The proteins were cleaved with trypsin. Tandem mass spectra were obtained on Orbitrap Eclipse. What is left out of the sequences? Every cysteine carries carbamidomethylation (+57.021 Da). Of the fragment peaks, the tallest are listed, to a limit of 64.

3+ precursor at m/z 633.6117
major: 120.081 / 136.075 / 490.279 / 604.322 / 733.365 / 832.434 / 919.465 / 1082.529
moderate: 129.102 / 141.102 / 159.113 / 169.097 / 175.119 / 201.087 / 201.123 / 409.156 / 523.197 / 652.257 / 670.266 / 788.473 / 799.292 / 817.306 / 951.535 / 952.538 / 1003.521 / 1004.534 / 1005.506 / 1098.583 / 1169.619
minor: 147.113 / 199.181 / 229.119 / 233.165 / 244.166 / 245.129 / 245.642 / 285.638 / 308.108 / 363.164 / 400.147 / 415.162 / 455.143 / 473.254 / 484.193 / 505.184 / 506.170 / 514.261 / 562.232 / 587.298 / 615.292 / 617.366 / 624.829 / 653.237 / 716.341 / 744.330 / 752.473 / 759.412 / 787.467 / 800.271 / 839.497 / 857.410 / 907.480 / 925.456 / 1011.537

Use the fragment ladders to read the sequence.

Charge 3+ and m/z 633.6117 put the neutral mass of the precursor at 1897.813 Da.

Starting from water plus a proton (19.018), the y series reads from the C-terminus:
y1 175.119: +156.101 = R
y 490.279: +315.160 = a gap, not read here
y 604.322: +114.043 = N
y 733.365: +129.043 = E
y 832.434: +99.069 = V
y 919.465: +87.031 = S
y 1082.529: +163.064 = Y
Interval from the last y ion to the full peptide (MH+): 816.29 = a gap, not read here

Beginning at a proton (1.007), read the b ions from the N-terminus:
b 363.164: +362.157 = a gap, not read here
b 523.197: +160.033 = C(+57.02)
b 670.266: +147.069 = F
b 817.306: +147.040 = M(+15.99)

So far the sequence reads [362.157]CFM[Oxidation]YSVEN[315.160]R, with masses in place of the unread parts.

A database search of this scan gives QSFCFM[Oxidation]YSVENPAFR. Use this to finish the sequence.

362.157: QSF, 362.159 by calculation
315.160: PAF, 315.158 by calculation
The peptide's calculated mass is 1897.813 Da.

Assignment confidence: near certain
Peak identities:
- F immonium, 120.081
- Y immonium, 136.075
- int. PA-CO, 141.102
- int. PA, 169.097
- y1+, 175.119
- int. VE-CO, 201.123
- int. VE, 229.119
- y4++, 245.642
- int. FC, 308.108
- b3+, 363.164
- int. CFM[Oxidation], 455.143
- y4-NH3+, 473.254
- y4+, 490.279
- b4-H2O+, 505.184
- b4-NH3+, 506.170
- b4+, 523.197
- y5-NH3+, 587.298
- y5+, 604.322
- y10++, 615.292
- b5-H2O+, 652.257
- b5-NH3+, 653.237
- b5+, 670.266
- y6-NH3+, 716.341
- y6+, 733.365
- b6-H2O+, 799.292
- b6-NH3+, 800.271
- b6+, 817.306
- y7+, 832.434
- y8+, 919.465
- y9+, 1082.529